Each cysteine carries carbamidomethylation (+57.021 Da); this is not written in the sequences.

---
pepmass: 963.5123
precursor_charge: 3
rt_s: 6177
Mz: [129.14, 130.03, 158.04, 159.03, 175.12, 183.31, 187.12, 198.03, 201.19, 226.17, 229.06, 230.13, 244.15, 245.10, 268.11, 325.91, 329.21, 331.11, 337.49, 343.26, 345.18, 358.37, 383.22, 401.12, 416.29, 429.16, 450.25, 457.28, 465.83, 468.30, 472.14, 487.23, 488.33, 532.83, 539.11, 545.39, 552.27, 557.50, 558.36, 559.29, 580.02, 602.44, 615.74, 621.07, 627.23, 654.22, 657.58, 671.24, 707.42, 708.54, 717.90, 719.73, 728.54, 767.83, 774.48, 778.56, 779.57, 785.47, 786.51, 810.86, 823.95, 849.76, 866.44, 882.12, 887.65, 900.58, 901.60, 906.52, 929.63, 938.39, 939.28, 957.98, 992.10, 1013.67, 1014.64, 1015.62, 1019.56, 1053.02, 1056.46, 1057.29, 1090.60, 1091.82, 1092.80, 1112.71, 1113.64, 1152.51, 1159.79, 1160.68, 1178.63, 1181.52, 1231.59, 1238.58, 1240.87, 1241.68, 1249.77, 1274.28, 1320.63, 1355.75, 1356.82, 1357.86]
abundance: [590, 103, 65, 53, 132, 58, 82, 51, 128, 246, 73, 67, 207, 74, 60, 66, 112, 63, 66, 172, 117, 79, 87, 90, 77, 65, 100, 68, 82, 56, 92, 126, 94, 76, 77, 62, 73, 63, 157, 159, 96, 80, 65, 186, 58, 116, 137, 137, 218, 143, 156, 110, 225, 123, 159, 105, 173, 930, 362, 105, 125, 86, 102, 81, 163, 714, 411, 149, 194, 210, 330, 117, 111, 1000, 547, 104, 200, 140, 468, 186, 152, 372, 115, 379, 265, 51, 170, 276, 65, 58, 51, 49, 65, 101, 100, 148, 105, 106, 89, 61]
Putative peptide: GGDLGGLHAGALASAADVDKVIDGAVAAVAAR
Conf.: confident, 99%
Lower-ranked matches: none
Elemental formula: C123H206N38O42
Monoisotopic mass: 2887.5152 Da
Mass error: -0.0 ppm
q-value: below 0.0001
From protein: Fatty acid synthase (MSMEI_4637, I7GCU8)
Protein's organism: Mycolicibacterium smegmatis
Observed mass: 2887.515 Da
Order taken from the database: G1-L4, L7-H8, G10-A11, S14-D17, D23-G24, V29-A31
Ion assignments: 175.12 is y1 +R | 416.29 is y4 +VAA | 487.23 is y5 +A | 558.36 is y6 +A | 657.58 is y7 +V | 728.54 is y8 +A | 900.58 is y10 +DG | 1013.67 is y11 +I | 1112.71 is y12 +V | 1240.87 is y13 +K | 621.07 is y13 2+ | 1355.75 is y14 +D | 992.10 is y21 2+ | 1056.46 is y23 2+ +GA | 1091.82 is y24 2+ +A | 849.76 is y28 3+ | 343.26 is b4 | 457.28 is b6 +GG | 707.42 is b8 +LH | 778.56 is b9 +A | 906.52 is b11 +GA | 1019.56 is b12 +L | 1090.60 is b13 +A | 717.90 is b17 2+ | 552.27 is b7-H2O | 929.63 is b21-H2O 2+ | 785.47 is y9 or y16 2+ | 901.60 is y10 isotope | 1014.64 is y11 isotope | 1113.64 is y12 isotope | 1356.82 is y14 isotope

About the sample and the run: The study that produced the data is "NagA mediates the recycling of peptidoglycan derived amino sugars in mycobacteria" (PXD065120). Organism(s): Mycolicibacterium smegmatis. Experimental condition: material: whole cells; medium: Middlebrook 7H9; time: mid-exponential phase (OD600 0.8); genotype: wild type. The digesting enzyme was trypsin. Acquired on Orbitrap Fusion. Expect fragment mass errors of up to 0.5 m/z.